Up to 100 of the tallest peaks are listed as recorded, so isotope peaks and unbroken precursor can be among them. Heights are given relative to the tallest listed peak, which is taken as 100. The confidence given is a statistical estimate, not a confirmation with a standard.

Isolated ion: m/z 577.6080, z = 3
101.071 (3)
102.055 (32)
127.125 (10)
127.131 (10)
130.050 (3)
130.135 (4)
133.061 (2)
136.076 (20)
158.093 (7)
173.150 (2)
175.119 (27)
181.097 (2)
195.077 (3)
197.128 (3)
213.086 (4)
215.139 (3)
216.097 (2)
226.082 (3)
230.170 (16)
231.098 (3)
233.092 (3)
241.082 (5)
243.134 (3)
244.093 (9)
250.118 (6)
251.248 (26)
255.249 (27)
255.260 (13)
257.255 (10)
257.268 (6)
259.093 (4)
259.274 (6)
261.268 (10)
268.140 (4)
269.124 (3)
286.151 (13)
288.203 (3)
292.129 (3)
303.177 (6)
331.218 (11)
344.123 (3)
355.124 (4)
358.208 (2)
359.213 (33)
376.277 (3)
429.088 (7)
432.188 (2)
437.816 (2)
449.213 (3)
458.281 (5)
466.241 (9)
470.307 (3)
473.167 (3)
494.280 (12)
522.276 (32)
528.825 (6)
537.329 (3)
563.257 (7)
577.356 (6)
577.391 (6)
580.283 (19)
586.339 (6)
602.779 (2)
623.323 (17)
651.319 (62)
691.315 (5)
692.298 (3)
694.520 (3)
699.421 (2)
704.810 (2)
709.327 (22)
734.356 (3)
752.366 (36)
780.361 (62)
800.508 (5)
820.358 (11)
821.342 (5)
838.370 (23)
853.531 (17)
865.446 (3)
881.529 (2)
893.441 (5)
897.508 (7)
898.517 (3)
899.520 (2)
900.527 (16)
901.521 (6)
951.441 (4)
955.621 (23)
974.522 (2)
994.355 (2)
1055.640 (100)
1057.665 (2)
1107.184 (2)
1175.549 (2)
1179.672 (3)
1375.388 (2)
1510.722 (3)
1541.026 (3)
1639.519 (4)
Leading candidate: (tmt)-EYEELEENYQR (confident, 99%)
Formula: C72[13C]4H112N17[15N]O28; Calculated monoisotopic mass: 1729.7998 Da; Precursor mass error: +1.4 ppm; Explained intensity: 57%; Bonds covered: 10 of 10
What each peak is: b3 (651.319), b4 (780.361), a4 (752.366), b1 (359.213), b2 (522.276), imm. E (102.055), y1 (175.119), y6 (838.370), y5 (709.327), imm. Y (136.076), y4 (580.283), a3 (623.323), tag ion (230.170), y2-NH3 (286.151), a2 (494.280), a1 (331.218), y6-H2O (820.358), reporter ion (127.131), reporter ion (127.125), int. EN (244.093), y3 (466.241), y1-NH3 (158.093), y4-NH3 (563.257), y2 (303.177), int. EE-H2O (241.082), y6-NH3 (821.342), b5 (893.441), y5-H2O (691.315), int. EE (259.093), reporter ion (130.135), int. EE-CO (231.098), int. EN-H2O (226.082), int. EL-CO (215.139), y3-NH3 (449.213), int. EL (243.134), y5-NH3 (692.298), a5 (865.446), imm. Q (101.071), int. YQ (292.129), int. EN-CO (216.097)

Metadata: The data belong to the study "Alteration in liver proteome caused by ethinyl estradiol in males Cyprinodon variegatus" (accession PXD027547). Taxon: Cyprinodon variegatus. Sample conditions: run type: fraction series; material: liver; sex: male; TMT mix: 5 ethinyl estradiol 100 ng/L pools and 5 solvent control (DMSO) pools; time: 7 days exposure. Enzyme: trypsin. Measured on LTQ Orbitrap Elite.